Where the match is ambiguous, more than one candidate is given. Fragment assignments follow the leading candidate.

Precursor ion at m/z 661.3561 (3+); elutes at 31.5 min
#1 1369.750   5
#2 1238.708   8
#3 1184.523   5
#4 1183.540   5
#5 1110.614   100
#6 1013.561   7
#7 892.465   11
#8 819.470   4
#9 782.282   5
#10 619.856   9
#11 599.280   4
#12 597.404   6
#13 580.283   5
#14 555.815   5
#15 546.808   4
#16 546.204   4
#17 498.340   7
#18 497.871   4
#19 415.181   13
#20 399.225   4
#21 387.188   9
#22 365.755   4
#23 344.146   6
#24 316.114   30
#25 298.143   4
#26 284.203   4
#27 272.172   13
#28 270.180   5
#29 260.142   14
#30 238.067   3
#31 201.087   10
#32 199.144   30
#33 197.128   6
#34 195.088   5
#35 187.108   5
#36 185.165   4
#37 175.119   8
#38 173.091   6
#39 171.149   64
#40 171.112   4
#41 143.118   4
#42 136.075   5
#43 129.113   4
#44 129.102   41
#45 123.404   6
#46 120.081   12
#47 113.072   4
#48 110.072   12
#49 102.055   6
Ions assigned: 175.119 (y1 +R), 272.172 (y2 +P), 498.340 (y4 +LI), 597.404 (y5 +V), 1013.561 (y9), 1110.614 (y10 +P), 555.815 (y10^2+), 1238.708 (y11 +K), 619.856 (y11^2+), 1369.750 (y12 +M), 892.465 (y16^2+), 199.144 (b2 +VV), 270.180 (b3 +A), 399.225 (b4 +E), 546.808 (y10-18^2+), 171.149 (a2), 143.118 (int. VA-28), 171.112 (int. VA), 173.091 (int. AE-28), 201.087 (int. AE), 260.142 (int. MK), 316.114 (int. AED), 344.146 (int. EDV), 415.181 (int. VAED), 102.055 (imm(E)), 129.113 (imm(R))
Peptide call: VVAEDVMKPGTEEVLIPR
P(correct): 0.99
Chemical formula: C87H148N22O28S | Theoretical neutral mass: 1981.0554 Da | Precursor error: -4.5 ppm | Bonds covered: 11 of 17 | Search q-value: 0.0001 | Stretches of unproven order: D5-V6, G10-E13

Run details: Species listed for the study: Vibrio anguillarum and Elsinorevirus NO16. Experimental condition: material: SDS-PAGE gel band (60 kDa) of purified phage preparation; extract: in-gel trypsin digestion. Digest: trypsin. Mass spectrometer Orbitrap Exploris 240, fragmentation HCD.